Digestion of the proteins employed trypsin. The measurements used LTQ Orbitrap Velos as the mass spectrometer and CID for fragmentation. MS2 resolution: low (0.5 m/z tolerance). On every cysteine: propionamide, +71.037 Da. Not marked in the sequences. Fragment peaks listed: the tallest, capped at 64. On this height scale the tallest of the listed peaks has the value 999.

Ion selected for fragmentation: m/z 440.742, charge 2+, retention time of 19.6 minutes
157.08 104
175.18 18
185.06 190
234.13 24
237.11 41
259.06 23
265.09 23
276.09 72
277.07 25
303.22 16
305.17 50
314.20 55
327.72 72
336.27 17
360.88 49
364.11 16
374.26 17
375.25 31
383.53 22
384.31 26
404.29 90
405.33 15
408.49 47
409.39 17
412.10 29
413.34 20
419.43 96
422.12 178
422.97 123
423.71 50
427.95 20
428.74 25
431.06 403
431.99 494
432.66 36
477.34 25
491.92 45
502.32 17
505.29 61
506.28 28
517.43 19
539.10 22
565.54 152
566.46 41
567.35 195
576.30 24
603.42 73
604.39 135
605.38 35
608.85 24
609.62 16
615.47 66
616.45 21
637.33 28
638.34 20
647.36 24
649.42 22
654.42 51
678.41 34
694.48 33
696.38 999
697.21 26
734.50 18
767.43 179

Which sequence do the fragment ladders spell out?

Precursor record: m/z 440.742 | charge 2+ | neutral mass 879.469 Da.

y series, read from the C-terminus, beginning at water plus a proton (19.018):
y2 234.13: +215.11 = a gap that fits K/Q + S, or N + T (order open)
y3 305.17: +71.04 = A
y4 404.29: +99.12 = V
y5 567.35: +163.06 = Y
y6 696.38: +129.03 = E
y7 767.43: +71.05 = A
Mass difference, last y ion to MH+: 113.05 = L/I

b series, N-terminal residue first, counted from a proton (1.007):
b2 185.06: +184.05 = a gap that fits A + L/I, or P + S (order open)
b3 314.20: +129.14 = E
b4 477.34: +163.14 = Y
b5 576.30: +98.96 = V
b6 647.36: +71.06 = A
From the end of the b ladder to the whole peptide (MH+, less water): 215.11 = a gap that fits K/Q + S, or N + T (order open)

From these steps alone: LAEYVA[215.11 Da]. Mass does not tell L from I, so L stands for either.

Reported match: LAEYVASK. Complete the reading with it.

215.11 = SK (calculated 215.127)
Calculated mass 879.470 Da; observed 879.469 Da.

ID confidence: very high, 99%
Annotated peaks:
ion	m/z
a2	157.08
b2	185.06
y2	234.13
y3	305.17
b3	314.20
y4	404.29
y4 isotope	405.33
prec-H2O++	431.99
b4	477.34
y5	567.35
b5	576.30
b6	647.36
y6-H2O	678.41
y6	696.38
y6 isotope	697.21
y7	767.43